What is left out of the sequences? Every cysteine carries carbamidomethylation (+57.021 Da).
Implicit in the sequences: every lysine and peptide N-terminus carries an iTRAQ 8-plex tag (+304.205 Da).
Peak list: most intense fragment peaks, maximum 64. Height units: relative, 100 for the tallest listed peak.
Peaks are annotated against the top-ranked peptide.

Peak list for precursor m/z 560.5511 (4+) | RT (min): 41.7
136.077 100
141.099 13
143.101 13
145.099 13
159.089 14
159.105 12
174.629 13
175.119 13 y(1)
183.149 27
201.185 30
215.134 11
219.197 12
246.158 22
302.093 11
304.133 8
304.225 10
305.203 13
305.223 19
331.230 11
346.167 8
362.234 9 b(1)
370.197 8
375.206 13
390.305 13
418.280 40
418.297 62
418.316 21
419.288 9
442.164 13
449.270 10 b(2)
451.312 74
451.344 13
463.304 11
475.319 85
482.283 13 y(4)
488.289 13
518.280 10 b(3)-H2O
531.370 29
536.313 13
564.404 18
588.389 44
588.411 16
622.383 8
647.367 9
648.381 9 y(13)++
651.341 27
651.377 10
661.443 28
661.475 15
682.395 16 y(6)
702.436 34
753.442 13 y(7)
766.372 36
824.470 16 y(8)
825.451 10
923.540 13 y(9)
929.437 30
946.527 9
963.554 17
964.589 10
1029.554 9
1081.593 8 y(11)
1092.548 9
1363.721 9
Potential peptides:
1) GSSFSSSTISAVAASLAHVR	probable
Mods: only the fixed ones
Chemical formula: C89[13C]7H159N28[15N]O32
Theoretical neutral mass: 2238.1911 Da
Mass error: -7.1 ppm
Explained intensity: 10%
Backbone bonds with an ion: 10 of 19
Neutral mass: 2238.175 Da
Residues whose order the peaks leave open: S3-S7, T8-I9, S10-A11, S15-L16, A17-V19

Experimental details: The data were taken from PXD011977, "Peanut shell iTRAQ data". The sample material stems from Arachis hypogaea. Conditions of this sample: run type: fraction series; material: shell; extract: high-pH reversed-phase peptide fraction; itraq channels: mixed treatment conditions. The digesting enzyme was trypsin. Measured on TripleTOF 5600.